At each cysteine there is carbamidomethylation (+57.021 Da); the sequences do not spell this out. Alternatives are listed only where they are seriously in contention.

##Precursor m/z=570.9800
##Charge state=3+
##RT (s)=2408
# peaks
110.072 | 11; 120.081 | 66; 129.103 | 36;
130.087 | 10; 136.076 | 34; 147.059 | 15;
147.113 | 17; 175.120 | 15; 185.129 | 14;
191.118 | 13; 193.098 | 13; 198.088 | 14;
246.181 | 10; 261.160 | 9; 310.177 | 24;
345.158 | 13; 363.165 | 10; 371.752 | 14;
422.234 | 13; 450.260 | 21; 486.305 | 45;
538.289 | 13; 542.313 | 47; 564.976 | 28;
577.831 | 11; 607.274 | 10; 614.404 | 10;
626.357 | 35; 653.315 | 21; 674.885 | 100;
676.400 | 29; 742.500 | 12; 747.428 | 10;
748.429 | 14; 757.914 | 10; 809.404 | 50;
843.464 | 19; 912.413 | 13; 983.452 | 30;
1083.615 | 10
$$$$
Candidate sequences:
1) QSFPPAPEDKKPLTR, probability 0.99
Molecular formula: C77H123N21O23; Calculated monoisotopic mass: 1709.9101 Da; Precursor error: +4.7 ppm; Intensity explained: 53%; Protein match: Beta-arrestin-1 (ARRB1, P49407); Observed mass: 1709.918 Da; Residues the ladder does not order: Q1-S2, P7-D9, P12-T14
Annotated peaks:
120.081  imm(F)
175.120  y1
198.088  b2-H2O
345.158  b3-H2O
363.165  b3
371.752  y6²⁺
450.260  y12³⁺
486.305  y4
542.313  y9²⁺
564.976  parent-H2O³⁺
577.831  y10²⁺
607.274  PPAPED internal
614.404  y5
626.357  y11²⁺
674.885  y12²⁺
742.500  y6
748.429  y13²⁺
1083.615  y9

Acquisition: Organism of origin: Homo sapiens. Fragmentation technique: HCD.